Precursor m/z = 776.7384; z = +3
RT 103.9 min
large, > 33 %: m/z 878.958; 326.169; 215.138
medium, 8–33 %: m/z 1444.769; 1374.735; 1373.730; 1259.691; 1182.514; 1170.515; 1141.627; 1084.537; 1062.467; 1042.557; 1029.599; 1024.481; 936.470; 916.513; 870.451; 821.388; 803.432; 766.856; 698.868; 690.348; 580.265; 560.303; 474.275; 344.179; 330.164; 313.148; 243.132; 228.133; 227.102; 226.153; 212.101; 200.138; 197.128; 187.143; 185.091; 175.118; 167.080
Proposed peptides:
- EITLDPNTANTQ(deam)LLLSEGNRK, medium
- EITLDPNTAN(deam)TQLLLSEGNRK, very low
Same sequence; the site is what is uncertain.
Marked peaks for the first candidate: int PN 212.101, a2 215.138, b2 243.132, int PNT 313.148, b3-H2O 326.169, int TLD 330.164, b3 344.179, y4 474.275, y6 690.348, y7 803.432, y16-NH3++ 870.451, y16++ 878.958, y8 916.513, y17++ 936.470, y9 1029.599, y11 1259.691, y12 1373.730, y12 13C 1374.735, y13 1444.769

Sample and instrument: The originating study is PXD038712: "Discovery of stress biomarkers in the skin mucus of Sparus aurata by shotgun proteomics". Organism: Sparus aurata. Recorded for this sample: material: skin mucus; treatment: hypoxia. Digestion protease: trypsin. The instrument in this experiment was Q Exactive.